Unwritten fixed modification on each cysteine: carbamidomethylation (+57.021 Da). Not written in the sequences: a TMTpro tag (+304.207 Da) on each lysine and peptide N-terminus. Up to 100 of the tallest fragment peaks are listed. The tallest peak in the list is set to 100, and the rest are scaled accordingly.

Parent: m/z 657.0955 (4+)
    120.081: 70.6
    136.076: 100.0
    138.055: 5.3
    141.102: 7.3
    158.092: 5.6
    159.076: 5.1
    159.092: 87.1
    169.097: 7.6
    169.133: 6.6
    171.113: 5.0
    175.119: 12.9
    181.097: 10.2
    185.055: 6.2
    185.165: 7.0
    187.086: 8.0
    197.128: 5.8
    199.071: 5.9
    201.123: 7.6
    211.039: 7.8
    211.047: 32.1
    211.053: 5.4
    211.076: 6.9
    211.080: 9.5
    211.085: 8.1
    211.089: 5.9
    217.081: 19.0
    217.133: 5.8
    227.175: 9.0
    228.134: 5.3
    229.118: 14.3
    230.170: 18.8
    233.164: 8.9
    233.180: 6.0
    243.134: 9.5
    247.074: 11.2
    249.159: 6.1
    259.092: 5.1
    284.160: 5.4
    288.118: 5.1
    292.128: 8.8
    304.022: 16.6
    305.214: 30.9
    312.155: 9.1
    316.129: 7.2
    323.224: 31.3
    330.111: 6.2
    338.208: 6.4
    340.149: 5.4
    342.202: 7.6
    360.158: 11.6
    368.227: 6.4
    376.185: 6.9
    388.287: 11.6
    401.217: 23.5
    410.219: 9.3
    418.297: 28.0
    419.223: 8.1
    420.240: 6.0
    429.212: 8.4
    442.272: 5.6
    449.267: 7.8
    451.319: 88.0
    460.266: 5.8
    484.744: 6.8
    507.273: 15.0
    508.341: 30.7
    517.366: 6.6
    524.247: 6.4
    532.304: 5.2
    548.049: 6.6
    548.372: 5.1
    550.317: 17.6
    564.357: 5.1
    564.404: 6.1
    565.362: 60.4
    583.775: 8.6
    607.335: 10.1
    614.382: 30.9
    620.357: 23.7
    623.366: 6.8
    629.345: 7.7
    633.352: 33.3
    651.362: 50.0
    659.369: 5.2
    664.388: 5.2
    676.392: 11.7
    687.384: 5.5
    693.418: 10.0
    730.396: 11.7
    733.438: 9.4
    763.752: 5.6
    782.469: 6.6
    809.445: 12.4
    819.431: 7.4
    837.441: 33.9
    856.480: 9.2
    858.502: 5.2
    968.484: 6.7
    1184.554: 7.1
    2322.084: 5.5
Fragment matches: 451.319 is y1 +K, 508.341 is y2 +G, 565.362 is y3 +G, 693.418 is y4 +Q, 856.480 is y5 +Y, 449.267 is b2 +SG, 550.317 is b3 +T, 651.362 is b4 +T, 837.441 is b5 +W, 968.484 is b6 +M, 1184.554 is b8 +SE, 676.392 is y4-NH3, 532.304 is b3-H2O, 633.352 is b4-H2O, 819.431 is b5-H2O, 623.366 is a4, 809.445 is a5, 159.076 is int. GT, 199.071 is int. SE-H2O, 201.123 is int. LD-CO, 217.081 is int. SE, 227.175 is int. IL, 229.118 is int. LD, 243.134 is int. EI, 247.074 is int. DM, 292.128 is int. YQ, 342.202 is int. ILD, 360.158 is int. LDM, 136.076 is Imm-Y, 159.092 is Imm-W, 305.214 is intact tag
Call: SGTTWMSEILDMIYQGGK
Estimated probability: 0.99
Chemical formula: C104[13C]14H187N23[15N]4O35S2
Monoisotopic mass: 2624.3475 Da
Share of listed intensity explained: 51%
Source protein: Sulfotransferase 1A1 (Sult1a1, P17988)
Location: 45-62
Neutral mass: 2624.353 Da
Residues whose order the peaks leave open: S1-G2, S7-E8, I9-I13

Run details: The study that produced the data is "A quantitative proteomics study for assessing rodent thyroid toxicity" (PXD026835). The biological material was derived from Rattus norvegicus. Recorded for this sample: strain: Wistar (RjHan:WI), male; material: liver; fraction: 2. The peptides come from proteins digested with trypsin. Setup: Q Exactive HF, HCD.